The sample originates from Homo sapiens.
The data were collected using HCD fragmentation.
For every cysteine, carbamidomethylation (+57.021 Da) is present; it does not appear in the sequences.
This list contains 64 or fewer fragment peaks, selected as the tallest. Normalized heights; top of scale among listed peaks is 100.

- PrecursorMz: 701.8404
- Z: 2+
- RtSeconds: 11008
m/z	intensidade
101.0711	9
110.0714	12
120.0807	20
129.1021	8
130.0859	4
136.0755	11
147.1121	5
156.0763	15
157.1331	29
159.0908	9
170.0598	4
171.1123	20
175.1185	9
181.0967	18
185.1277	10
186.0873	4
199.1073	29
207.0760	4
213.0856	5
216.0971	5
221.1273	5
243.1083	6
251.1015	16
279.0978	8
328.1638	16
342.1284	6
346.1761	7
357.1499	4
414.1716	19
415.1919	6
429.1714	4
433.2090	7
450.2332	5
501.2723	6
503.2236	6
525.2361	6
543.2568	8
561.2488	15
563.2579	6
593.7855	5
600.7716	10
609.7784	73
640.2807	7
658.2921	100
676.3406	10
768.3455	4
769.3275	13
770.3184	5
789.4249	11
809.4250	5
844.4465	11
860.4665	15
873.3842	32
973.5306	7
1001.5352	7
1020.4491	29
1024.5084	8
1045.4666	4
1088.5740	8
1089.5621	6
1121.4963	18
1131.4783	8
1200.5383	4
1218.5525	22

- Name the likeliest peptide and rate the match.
  ALPTFSQPFGGGSH, 99%

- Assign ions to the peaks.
  658.29 → y7
609.78 → y12++
873.38 → y9
1020.45 → y10
157.13 → a2
199.11 → int PT
1218.55 → y12
171.11 → int PT-CO
120.08 → imm F
414.17 → y5
1121.50 → y11
181.10 → int PT-H2O
328.16 → int PTF-H2O
156.08 → y1
769.33 → y8-NH3
110.07 → imm H
600.77 → y12-H2O++
185.13 → b2
101.07 → imm Q
433.21 → int PTFS
346.18 → int PTF
640.28 → y7-H2O
243.11 → y2
503.22 → int PFGGGS
216.10 → int SQ
1200.54 → y12-H2O
357.15 → y4
768.35 → y8-H2O

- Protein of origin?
  Nuclear factor NF-kappa-B p100 subunit (NFKB2, Q00653), residues 342 to 355.

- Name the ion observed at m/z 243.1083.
  Identity of m/z 243.1083: y2 - the last 2 residues (SH), charge 1+.